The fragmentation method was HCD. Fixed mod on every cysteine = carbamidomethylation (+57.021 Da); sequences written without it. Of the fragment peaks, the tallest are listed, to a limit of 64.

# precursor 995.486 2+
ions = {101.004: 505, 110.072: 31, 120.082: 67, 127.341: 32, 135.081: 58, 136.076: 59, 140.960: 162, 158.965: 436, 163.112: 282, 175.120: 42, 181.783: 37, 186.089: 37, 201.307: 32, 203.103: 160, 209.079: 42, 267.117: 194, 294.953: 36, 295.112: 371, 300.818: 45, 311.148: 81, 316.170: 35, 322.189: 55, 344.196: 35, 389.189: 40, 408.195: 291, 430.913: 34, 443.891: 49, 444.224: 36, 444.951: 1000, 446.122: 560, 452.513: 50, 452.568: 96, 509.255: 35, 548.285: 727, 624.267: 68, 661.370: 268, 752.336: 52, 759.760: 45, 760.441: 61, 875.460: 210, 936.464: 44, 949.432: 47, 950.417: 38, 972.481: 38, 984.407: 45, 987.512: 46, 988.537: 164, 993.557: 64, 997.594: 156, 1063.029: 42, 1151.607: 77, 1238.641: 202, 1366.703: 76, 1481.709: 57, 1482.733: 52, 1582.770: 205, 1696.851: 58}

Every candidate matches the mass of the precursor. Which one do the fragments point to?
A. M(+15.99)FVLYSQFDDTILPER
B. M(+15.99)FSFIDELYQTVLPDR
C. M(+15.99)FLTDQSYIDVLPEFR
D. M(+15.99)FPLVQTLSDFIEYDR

C fits best. The number of matched b and y ions is 2 for A, 2 for B, 16 for C and 2 for D.

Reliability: 99%
Annotation: y4 (548.285), b2 (295.112), b3 (408.195), y5 (661.370), y7 (875.460), y13 (1582.770), y10 (1238.641), a2 (267.117), y8 (988.537), y9 (1151.607), y11 (1366.703), b5 (624.267), Imm-F (120.082), y6 (760.441), Imm-Y (136.076), y12 (1481.709), y2 (322.189), b6 (752.336), b8-H2O (984.407), y1 (175.120), b3-CH4SO (344.196)